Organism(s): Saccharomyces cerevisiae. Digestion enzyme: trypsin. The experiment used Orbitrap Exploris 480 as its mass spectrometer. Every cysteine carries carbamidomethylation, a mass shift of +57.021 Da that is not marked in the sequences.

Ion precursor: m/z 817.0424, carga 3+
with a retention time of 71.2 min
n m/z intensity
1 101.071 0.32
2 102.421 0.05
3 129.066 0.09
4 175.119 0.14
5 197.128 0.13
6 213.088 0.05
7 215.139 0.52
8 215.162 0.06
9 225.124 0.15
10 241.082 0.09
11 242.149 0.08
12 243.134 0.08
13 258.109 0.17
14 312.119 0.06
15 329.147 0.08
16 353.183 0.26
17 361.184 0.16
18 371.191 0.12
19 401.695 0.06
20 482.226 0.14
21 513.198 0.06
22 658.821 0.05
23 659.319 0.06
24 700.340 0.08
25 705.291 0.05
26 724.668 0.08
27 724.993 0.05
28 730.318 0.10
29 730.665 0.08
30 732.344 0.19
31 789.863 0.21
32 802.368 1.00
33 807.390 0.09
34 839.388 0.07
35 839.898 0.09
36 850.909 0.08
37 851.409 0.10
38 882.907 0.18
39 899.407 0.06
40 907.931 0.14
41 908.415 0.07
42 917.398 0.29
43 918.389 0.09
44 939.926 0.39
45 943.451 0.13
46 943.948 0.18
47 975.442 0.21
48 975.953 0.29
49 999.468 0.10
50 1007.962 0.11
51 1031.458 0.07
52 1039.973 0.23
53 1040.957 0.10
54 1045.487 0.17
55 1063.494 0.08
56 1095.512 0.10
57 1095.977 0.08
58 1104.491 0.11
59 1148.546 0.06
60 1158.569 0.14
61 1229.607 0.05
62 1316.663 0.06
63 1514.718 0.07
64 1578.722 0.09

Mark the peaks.
101.071 imm(Q), 175.119 y1, 213.088 int DP, 215.139 a2, 225.124 b2-H2O, 242.149 int IQ, 243.134 b2, 258.109 int QE, 329.147 int QEA, 353.183 b3-H2O, 361.184 y3, 371.191 b3, 401.695 y7²⁺, 482.226 b4-H2O, 658.821 y12²⁺, 659.319 y12²⁺ isotope, 700.340 y13-CH4SO²⁺, 732.344 y13²⁺, 789.863 y14²⁺, 802.368 y7, 807.390 y15-CH4SO²⁺, 839.388 y15²⁺, 850.909 y16-CH4SO²⁺, 851.409 y16-CH4SO²⁺ isotope, 882.907 y16²⁺, 907.931 y17-CH4SO²⁺, 917.398 y8, 939.926 y17²⁺, 943.451 y18-CH4SO²⁺, 943.948 y18-CH4SO²⁺ isotope, 975.442 y18²⁺, 1007.962 y19-CH4SO²⁺, 1031.458 y19-NH3²⁺, 1039.973 y19²⁺, 1045.487 y9, 1158.569 y10, 1229.607 y11, 1316.663 y12, 1514.718 b14-H2O, 1578.722 y14

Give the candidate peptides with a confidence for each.
EIQEANSVDM[Oxidation]SALKDPQTDADR
Confidence: 0.99
Other candidates: none found

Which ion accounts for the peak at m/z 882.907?
Ion y16²⁺ is the peak at m/z 882.907: the last 16 residues (SVDMSALKDPQTDADR), charge 2+.

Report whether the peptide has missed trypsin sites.
The count is 1, after K14.

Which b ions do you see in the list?
b2 and b3.

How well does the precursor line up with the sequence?
With a calculated m/z of 817.0431, the error comes to -0.9 ppm.